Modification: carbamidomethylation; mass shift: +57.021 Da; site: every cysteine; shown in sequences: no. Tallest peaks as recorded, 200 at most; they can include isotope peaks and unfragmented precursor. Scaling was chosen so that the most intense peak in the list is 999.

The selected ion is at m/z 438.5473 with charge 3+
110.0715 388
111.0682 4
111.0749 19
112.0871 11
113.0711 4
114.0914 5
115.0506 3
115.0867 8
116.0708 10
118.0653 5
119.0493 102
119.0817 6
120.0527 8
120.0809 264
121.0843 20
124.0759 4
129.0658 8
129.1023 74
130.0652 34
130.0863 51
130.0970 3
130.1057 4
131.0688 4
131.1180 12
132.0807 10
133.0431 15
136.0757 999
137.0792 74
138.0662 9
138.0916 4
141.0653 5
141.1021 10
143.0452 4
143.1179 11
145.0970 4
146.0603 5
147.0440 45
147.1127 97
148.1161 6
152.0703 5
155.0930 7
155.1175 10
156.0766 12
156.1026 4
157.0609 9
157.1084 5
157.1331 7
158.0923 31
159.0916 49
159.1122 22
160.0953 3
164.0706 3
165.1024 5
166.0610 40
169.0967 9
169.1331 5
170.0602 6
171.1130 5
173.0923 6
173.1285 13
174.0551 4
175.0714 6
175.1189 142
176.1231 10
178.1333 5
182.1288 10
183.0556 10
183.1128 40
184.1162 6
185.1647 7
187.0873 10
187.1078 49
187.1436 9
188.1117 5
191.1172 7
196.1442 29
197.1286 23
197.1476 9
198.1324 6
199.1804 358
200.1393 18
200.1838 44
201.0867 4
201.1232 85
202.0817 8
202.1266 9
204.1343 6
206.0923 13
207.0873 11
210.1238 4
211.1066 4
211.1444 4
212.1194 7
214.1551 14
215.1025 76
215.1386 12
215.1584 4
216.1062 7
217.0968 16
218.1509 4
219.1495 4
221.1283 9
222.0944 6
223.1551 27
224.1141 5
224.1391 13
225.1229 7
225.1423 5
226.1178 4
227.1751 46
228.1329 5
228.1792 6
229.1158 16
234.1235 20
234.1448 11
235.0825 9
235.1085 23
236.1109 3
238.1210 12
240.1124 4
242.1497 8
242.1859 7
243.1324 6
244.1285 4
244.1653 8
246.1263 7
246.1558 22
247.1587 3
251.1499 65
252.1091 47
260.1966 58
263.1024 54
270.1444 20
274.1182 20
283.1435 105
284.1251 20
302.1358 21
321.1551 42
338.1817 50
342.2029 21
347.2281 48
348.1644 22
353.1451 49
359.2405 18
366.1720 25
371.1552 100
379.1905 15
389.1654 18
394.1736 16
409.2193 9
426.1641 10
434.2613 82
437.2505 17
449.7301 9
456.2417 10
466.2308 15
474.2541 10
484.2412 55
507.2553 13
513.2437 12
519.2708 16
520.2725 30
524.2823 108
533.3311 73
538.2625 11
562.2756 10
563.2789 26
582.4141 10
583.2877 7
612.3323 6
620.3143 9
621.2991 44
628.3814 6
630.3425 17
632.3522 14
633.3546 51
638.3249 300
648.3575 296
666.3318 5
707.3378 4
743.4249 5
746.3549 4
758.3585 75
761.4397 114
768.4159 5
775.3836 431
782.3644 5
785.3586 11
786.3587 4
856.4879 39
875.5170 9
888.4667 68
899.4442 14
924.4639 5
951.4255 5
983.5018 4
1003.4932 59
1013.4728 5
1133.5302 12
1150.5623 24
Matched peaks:
y1 +R	175.1189
y2 +Y	338.1817
y4 +SV	524.2823
y5 +N	638.3249
y6 +H	775.3836
y7 +I	888.4667
y8 +D	1003.4932
y9 +F	1150.5623
b3 +YFD	426.1641
y1-H2O	157.1084
y1-NH3	158.0923
y2-NH3	321.1551
y4-NH3	507.2553
y5-H2O	620.3143
y5-NH3	621.2991
y6-NH3	758.3585
y6-H2O²⁺	379.1905
y9-NH3	1133.5302
a2	283.1435
int. SV-CO	159.1122
int. SV-H2O	169.0967
int. SV	187.1078
int. DI-CO	201.1232
int. NS	202.0817
int. IH-CO	223.1551
int. HN-CO	224.1141
int. DI	229.1158
int. FD-CO	235.1085
int. IH	251.1499
int. HN	252.1091
int. FD	263.1024
int. FDIH	513.2437
Imm-H	110.0715
Imm-R-NH3	112.0871
Imm-F	120.0809
Imm-Y	136.0757
Imm-H isotope	111.0749
Imm-F isotope	121.0843
Imm-Y isotope	137.0792
y1 isotope	176.1231
int. SV isotope	188.1117
int. DI-CO isotope	202.1266
int. FD-CO isotope	236.1109
Peptide candidates:
1. YFDIHNSVYR | 0.99
Chemical formula: C61H84N16O17
Theoretical neutral mass: 1312.6200 Da
Intensity explained: 54%
Bonds covered: 8 of 9
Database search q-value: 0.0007
Order not shown by the fragments: S7-V8

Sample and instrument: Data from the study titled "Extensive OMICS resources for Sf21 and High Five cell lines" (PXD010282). The study's record names Spodoptera frugiperda and Trichoplusia ni. Experimental condition: strain: Sf21; material: cells; extract: tryptic peptides, high pH reversed-phase prefractionated; method: MaxQuant Andromeda peak list, HCD FTMS. The enzyme used for digestion was trypsin. The peak lists were processed by MaxQuant, which moves fragments of known charge to their 1+ m/z.